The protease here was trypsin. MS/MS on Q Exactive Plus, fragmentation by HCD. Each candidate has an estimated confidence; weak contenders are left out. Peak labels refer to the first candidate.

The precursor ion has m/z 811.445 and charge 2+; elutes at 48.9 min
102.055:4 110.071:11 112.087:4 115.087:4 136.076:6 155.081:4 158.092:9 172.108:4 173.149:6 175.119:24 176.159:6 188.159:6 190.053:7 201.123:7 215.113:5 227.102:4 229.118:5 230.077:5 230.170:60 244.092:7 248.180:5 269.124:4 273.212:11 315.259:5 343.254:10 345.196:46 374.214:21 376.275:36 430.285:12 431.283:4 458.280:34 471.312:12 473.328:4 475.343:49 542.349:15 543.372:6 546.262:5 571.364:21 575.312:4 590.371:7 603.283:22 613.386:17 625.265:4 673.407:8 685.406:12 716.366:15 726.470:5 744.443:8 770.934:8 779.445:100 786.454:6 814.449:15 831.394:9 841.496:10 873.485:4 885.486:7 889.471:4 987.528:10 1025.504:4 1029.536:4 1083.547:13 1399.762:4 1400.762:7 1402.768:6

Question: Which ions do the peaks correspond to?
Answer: y1 +K(tmt) = 376.275, y2 +V = 475.343, y3 +D = 590.371, b1 +(tmt)-D = 345.196, b2 +L = 458.280, b3 +I = 571.364, b4 +N = 685.406, b5 +E = 814.449, b6 +A = 885.486, y4-CH4SO = 673.407, y5-CH4SO = 744.443, y6-CH4SO = 873.485, y7-CH4SO = 987.528, b8-CH4SO = 1083.547, a2 = 430.285, a3 = 543.372, a5 = 786.454, precursor-CH4SO(2+) = 779.445, immonium E = 102.055, whole tag = 230.170

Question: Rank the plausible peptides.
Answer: (tmt)-DLINEAM(ox)DVK(tmt)
Probability: 99%

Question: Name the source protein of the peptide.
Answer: Serine/threonine-protein kinase 4 (Stk4, Q9JI11), residues 292 to 301.

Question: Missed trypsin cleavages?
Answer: Count: 0.

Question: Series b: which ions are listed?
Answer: b1, b2, b3, b4, b5 and b6.